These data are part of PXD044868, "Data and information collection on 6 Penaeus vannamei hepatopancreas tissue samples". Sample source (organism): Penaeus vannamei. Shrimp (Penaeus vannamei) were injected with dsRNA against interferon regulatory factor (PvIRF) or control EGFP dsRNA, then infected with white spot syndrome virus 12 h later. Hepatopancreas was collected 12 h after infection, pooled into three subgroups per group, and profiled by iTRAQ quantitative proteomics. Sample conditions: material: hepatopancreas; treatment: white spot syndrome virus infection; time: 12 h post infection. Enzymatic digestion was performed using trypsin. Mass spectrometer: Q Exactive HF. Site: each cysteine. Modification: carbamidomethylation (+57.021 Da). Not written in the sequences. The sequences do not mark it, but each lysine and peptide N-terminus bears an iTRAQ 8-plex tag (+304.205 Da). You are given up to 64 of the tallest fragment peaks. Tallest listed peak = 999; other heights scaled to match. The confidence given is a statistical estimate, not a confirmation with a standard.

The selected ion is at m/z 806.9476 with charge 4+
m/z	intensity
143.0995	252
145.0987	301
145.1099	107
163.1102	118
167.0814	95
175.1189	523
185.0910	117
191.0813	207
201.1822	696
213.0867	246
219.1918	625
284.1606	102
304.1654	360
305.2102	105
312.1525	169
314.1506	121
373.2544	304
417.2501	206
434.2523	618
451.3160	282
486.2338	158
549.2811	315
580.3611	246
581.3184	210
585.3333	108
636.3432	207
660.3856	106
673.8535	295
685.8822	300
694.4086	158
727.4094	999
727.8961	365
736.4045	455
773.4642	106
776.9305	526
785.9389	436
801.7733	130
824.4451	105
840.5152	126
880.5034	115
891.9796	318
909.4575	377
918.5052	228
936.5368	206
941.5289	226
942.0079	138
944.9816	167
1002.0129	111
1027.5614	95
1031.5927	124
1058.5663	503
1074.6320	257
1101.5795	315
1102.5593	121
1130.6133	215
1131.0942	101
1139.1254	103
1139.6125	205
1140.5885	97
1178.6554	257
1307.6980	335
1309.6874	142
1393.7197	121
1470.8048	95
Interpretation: KCSESAVTVPDVPSFATLFEK
Confidence: strong
Mods: only the fixed ones | Theoretical neutral mass: 3223.7567 Da | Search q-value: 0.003 | Precursor neutral mass: 3223.761 Da | Stretches of unproven order: K1-A6, P10-D11, V12-T17, L18-F19
Peak labels: 284.16 internal-VPS, 305.21 intact tag, 451.32 y1, 580.36 y2, 636.34 b6 2+, 685.88 b7 2+, 727.90 b8-NH3 2+, 736.40 b8 2+, 776.93 b9-H2O 2+, 785.94 b9 2+, 840.52 y4, 891.98 b11 2+